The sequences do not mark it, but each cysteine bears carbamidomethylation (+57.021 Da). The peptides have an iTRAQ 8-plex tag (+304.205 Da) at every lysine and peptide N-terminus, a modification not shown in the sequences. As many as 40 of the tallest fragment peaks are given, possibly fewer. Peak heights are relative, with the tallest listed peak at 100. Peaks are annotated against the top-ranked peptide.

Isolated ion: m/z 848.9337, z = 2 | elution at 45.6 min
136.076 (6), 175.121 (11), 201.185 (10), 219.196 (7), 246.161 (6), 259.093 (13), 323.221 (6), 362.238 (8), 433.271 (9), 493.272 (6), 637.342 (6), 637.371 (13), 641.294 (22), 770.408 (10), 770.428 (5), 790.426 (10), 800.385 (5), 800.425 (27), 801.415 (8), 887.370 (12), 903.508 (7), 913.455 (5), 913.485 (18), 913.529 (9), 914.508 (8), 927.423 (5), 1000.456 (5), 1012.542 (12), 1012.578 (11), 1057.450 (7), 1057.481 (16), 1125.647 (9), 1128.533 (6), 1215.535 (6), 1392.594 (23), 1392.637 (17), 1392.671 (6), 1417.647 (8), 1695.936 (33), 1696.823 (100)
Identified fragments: 175.121 is y1 +R, 770.428 is y6, 1000.456 is y8 +DD, 1057.481 is y9 +G, 362.238 is b1 +G, 493.272 is b2 +M, 927.423 is b6
Best hit: GMFGDDIFTSFR - probable
PTMs: only the fixed ones
Formula: C70[13C]7H113N18[15N]O22S
Calculated mass: 1695.8233 Da
Precursor error: +17.4 ppm
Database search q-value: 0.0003
Protein: J domain-containing protein (Ahy_A02g006731, A0A445EB96)
Residues: 135-146
Likely also present: QFGYIVLTTSAGIMDHEEAR (3+), giving 800.425 is b4, 887.370 is y7, 1012.578 is b6, 1417.647 is y13

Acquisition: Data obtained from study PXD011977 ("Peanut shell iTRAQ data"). The sample was taken from Arachis hypogaea. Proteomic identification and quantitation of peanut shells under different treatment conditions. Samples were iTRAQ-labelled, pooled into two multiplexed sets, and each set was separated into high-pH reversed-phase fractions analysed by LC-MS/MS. Proteolytic enzyme: trypsin. Instrument for these spectra: TripleTOF 5600.